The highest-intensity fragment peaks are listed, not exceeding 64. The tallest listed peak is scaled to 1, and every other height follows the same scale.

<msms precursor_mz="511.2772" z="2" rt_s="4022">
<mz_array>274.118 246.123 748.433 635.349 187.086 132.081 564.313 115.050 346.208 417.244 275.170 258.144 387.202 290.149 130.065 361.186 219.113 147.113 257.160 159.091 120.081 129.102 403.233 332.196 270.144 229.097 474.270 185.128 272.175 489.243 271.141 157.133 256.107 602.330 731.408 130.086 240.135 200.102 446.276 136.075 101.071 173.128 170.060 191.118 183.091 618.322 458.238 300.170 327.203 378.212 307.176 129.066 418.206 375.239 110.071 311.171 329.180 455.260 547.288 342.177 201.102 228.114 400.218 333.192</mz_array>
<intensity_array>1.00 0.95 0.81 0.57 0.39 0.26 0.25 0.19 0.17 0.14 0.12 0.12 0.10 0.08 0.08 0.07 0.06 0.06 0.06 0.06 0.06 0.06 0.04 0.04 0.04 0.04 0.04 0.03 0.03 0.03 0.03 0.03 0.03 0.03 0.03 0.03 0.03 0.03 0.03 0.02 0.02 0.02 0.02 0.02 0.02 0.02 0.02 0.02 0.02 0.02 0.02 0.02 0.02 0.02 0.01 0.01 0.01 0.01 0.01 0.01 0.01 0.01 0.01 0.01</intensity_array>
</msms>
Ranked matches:
#1 SWLAFAAQK	99%
Molecular formula: C49H72N12O12
Calculated monoisotopic mass: 1020.5393 Da
Mass error: +0.6 ppm
Explained intensity: 79%
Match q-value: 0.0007
Precursor neutral mass: 1020.540 Da
Annotation: imm(Q) at 101.071, imm(F) at 120.081, y1-H2O at 129.102, y1-NH3 at 130.086, y1 at 147.113, internal LA-CO at 157.133, imm(W) at 159.091, internal LA at 185.128, internal AF-CO at 191.118, internal AQ at 200.102, internal AF at 219.113, a2 at 246.123, b2-H2O at 256.107, y2-H2O at 257.160, y2-NH3 at 258.144, internal AAQ at 271.141, internal WL-CO at 272.175, b2 at 274.118, y2 at 275.170, internal AFA at 290.149, internal WL at 300.170, y3-NH3 at 329.180, internal LAF at 332.196, y3 at 346.208, internal AFAA at 361.186, b3 at 387.202, y4-NH3 at 400.218, internal LAFA at 403.233, y4 at 417.244, internal FAAQ at 418.206, b4 at 458.238, y5-NH3 at 547.288, y5 at 564.313, y6-NH3 at 618.322, y6 at 635.349, y7-NH3 at 731.408, y7 at 748.433

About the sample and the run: The material is from Arabidopsis thaliana. Urea lysis, filter-aided trypsin digestion, K-ε-GG immunoaffinity enrichment of ubiquitinated peptides, label-free; EASY-nLC 1200 C18 115 min gradient, Q Exactive Plus, data-dependent TOP15. Experimental condition: material: seedling; treatment: dexamethasone (DEX); dose: 10 uM; time: 6 h; medium: Murashige and Skoog medium; extract: ubiquitin remnant (K-ε-GG) peptide immunoprecipitation. Enzyme: trypsin. The peptide ions were fragmented by HCD; the mass spectrometer was Q Exactive Plus.